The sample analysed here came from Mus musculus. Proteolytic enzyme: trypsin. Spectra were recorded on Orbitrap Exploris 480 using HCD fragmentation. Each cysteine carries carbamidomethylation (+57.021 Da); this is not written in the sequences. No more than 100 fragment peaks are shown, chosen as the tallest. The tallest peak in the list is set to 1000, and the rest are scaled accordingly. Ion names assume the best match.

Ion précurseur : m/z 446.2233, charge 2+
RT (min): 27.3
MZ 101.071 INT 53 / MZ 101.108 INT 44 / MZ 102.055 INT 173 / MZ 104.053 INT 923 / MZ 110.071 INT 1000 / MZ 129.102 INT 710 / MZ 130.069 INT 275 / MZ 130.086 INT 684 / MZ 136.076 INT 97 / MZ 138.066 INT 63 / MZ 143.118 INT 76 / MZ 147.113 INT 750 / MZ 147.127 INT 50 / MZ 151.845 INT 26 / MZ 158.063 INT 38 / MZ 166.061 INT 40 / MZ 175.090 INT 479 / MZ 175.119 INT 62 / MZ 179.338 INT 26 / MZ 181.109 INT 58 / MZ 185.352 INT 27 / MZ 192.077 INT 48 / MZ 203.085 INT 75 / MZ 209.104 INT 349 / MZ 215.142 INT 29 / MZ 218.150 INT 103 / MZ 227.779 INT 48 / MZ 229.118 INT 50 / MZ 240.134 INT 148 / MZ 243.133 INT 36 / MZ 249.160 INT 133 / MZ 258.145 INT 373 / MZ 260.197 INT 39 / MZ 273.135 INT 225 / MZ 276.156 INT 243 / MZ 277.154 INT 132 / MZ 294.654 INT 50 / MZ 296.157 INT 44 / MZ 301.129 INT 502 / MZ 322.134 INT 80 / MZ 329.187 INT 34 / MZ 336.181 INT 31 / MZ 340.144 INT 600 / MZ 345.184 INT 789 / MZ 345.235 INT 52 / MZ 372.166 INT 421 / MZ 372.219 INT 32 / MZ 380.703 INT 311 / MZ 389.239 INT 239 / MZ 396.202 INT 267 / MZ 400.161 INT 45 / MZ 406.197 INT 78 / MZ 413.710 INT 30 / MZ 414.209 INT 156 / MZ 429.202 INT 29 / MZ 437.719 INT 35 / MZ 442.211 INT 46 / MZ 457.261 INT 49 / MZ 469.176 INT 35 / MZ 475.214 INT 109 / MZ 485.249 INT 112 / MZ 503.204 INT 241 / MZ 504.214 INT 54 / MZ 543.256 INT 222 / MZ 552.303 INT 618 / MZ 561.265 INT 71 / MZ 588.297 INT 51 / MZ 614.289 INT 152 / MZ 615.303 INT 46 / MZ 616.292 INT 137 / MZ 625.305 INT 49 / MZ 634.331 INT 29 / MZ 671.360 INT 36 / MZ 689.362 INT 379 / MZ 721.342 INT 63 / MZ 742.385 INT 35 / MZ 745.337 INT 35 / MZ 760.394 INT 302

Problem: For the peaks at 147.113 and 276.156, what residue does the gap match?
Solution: The spacing of 129.043 matches glutamate (E), whose residue mass is 129.043.

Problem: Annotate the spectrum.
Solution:
| m/z | ion |
|---|---|
| 101.108 | imm(K) |
| 102.055 | imm(E) |
| 104.053 | imm(M) |
| 110.071 | imm(H) |
| 129.102 | y1-H2O |
| 130.086 | y1-NH3 |
| 136.076 | imm(Y) |
| 147.113 | y1 |
| 175.090 | a2 |
| 181.109 | int. AH-CO |
| 203.085 | b2 |
| 209.104 | int. AH |
| 243.133 | int. LE |
| 249.160 | int. YL-CO |
| 258.145 | y2-H2O |
| 273.135 | int. HY-CO |
| 276.156 | y2 |
| 277.154 | int. YL |
| 301.129 | int. HY |
| 322.134 | b3-H2O |
| 336.181 | y5-H2O 2+ |
| 340.144 | b3 |
| 345.184 | y5 2+ |
| 372.166 | int. AHY |
| 380.703 | y6 2+ |
| 389.239 | y3 |
| 406.197 | int. YLE |
| 475.214 | a4 |
| 485.249 | int. AHYL |
| 503.204 | b4 |
| 543.256 | int. HYLE |
| 552.303 | y4 |
| 588.297 | a5 |
| 616.292 | b5 |
| 689.362 | y5 |
| 742.385 | y6-H2O |
| 745.337 | b6 |
| 760.394 | y6 |

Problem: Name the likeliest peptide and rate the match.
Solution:
1. MAHYLEK (0.99)

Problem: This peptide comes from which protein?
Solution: Carnitine O-acetyltransferase (Crat, P47934), residues 603 to 609.

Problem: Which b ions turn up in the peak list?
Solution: b2, b3, b4, b5 and b6.

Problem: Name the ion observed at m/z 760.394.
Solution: m/z 760.394 represents y6, namely the last 6 residues (AHYLEK), charge 1+.